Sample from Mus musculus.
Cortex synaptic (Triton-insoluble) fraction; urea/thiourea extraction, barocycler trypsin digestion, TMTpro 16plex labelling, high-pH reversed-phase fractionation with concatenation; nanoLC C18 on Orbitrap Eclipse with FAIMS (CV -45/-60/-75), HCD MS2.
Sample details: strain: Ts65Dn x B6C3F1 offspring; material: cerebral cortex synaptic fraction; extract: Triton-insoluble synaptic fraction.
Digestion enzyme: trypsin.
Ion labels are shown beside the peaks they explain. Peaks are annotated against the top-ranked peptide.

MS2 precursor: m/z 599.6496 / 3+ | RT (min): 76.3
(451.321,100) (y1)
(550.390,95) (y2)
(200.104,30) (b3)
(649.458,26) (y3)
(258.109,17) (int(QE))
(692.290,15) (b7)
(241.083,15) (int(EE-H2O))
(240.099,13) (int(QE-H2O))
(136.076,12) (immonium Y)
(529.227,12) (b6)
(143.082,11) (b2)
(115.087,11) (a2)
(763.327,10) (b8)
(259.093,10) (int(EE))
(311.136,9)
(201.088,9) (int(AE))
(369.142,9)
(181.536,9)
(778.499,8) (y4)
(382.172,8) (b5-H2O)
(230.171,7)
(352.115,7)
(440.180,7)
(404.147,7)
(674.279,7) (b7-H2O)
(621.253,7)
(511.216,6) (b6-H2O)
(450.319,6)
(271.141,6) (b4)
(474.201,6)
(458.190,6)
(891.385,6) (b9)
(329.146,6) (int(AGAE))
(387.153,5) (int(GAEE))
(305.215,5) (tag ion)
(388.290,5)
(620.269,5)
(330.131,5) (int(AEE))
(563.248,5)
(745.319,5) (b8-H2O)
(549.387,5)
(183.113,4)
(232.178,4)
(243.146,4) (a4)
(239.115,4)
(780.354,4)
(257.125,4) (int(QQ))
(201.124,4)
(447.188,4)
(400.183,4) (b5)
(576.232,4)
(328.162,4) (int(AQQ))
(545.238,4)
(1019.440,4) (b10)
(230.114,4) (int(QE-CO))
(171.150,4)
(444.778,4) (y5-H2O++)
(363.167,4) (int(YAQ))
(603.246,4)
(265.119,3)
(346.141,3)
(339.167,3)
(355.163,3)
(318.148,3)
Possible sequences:
  AAGAEEYAQQEVVK[+304.2071] 0.99
Mods: a TMTpro tag on K14 | Molecular formula: C72[13C]7H126N18[15N]2O27 | Precursor mass error: -0.4 ppm | Protein's organism: Mus musculus | Precursor neutral mass: 1795.927 Da | Stretches of unproven order: none